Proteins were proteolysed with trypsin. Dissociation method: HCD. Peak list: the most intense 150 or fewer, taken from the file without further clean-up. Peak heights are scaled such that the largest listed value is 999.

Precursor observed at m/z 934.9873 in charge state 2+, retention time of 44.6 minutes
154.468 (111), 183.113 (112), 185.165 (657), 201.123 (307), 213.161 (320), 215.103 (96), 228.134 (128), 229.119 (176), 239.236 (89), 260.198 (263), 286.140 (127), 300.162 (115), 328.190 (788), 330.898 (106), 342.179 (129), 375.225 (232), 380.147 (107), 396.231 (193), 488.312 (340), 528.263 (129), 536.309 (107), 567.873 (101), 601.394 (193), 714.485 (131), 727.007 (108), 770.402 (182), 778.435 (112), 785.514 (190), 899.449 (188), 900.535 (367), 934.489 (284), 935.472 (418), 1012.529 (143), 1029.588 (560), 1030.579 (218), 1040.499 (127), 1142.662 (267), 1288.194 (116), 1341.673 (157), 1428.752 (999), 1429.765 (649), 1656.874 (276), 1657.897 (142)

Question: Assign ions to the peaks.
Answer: {"228.134": "b3+", "342.179": "b4+", "536.309": "y4+", "770.402": "y6+", "899.449": "y7+", "1012.529": "y8+", "1341.673": "y11+", "1428.752": "y12+", "1429.765": "y12+ 13C"}

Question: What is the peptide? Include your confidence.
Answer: IGGNVSTDLLEFSLEFK
Posterior probability: 99%
Close rivals: none in contention